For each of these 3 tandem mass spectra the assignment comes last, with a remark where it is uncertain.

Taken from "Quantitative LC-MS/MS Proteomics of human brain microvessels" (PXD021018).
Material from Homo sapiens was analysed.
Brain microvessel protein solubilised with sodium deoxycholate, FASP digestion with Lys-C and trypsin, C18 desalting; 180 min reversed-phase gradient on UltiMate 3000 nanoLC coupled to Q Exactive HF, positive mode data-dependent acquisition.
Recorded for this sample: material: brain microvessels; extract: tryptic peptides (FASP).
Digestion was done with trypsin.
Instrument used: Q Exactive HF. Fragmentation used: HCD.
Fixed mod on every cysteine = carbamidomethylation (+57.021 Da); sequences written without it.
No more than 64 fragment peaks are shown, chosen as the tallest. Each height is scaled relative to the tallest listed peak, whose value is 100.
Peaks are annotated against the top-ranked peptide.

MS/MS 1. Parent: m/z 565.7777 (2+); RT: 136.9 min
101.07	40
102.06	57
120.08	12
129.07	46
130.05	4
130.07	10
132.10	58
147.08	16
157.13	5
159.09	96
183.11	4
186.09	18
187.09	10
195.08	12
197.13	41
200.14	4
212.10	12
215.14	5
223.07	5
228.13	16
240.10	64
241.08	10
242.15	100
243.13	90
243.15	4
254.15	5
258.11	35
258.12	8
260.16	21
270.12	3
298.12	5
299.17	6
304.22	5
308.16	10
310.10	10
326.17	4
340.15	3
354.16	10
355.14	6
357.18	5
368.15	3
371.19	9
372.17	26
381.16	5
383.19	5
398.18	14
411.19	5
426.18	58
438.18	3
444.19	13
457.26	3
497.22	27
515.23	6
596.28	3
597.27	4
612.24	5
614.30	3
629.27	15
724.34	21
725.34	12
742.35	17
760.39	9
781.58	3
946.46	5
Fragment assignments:
132.10,y1
260.16,y2
258.11,b2
444.19,b3
515.23,b4
629.27,b5
742.35,b6
242.15,y2-H2O
243.13,y2-NH3
371.19,y3-H2O
240.10,b2-H2O
241.08,b2-NH3
426.18,b3-H2O
497.22,b4-H2O
612.24,b5-NH3
724.34,b6-H2O
102.06,a1
186.09,AN internal
200.14,NL-CO internal
228.13,NL internal
258.12,WA internal
299.17,ANL internal
357.18,NLE internal
372.17,WAN internal
101.07,immonium Q
159.09,immonium W
Candidates:
#1 EQWANLEQL, firm
PTMs: none; Explained intensity: 72%; Order not fixed by the main ion series: E1-Q2

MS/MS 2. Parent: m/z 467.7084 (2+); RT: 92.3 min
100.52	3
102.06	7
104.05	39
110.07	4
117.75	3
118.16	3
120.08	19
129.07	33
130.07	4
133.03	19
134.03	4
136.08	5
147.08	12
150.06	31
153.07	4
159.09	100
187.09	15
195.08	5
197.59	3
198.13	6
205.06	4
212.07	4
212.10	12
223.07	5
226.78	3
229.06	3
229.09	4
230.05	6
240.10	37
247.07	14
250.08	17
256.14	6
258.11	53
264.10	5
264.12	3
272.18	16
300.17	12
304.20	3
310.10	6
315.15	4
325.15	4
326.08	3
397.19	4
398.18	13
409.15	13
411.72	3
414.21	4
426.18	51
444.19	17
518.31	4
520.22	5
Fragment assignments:
150.06,y1
264.10,y2
258.11,b2
444.19,b3
247.07,y2-NH3
240.10,b2-H2O
426.18,b3-H2O
102.06,a1
229.09,NN internal
272.18,WL-CO internal
300.17,WL internal
315.15,QW internal
414.21,WLN internal
104.05,immonium M
159.09,immonium W
Candidates:
#1 EQWLNNM, fair

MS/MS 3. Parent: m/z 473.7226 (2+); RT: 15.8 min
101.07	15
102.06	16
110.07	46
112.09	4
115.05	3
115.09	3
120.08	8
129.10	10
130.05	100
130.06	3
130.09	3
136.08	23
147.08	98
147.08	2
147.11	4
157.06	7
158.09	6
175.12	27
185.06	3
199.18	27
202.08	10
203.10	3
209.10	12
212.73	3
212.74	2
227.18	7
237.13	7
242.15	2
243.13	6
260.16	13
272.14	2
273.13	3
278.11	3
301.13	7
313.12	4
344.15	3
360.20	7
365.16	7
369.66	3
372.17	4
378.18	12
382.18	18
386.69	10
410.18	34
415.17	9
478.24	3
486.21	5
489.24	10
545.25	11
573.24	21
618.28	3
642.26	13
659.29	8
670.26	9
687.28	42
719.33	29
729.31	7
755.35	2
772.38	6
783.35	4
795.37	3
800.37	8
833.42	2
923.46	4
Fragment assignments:
147.08,y1
260.16,y2
202.08,b2
410.18,b4
573.24,b5
687.28,b6
344.15,b6²⁺
800.37,b7
130.05,y1-NH3
242.15,y2-H2O
243.13,y2-NH3
185.06,b2-NH3
670.26,b6-NH3
783.35,b7-NH3
382.18,a4
545.25,a5
659.29,a6
772.38,a7
209.10,AH internal
273.13,HY-CO internal
278.11,YN internal
301.13,HY internal
372.17,AHY internal
415.17,HYN internal
486.21,NAHY internal
101.07,immonium Q
110.07,immonium H
136.08,immonium Y
Candidates:
#1 SNAHYNLQ, good
PTMs: none; Explained intensity: 66%; Order not fixed by the main ion series: S1-N2, A3-H4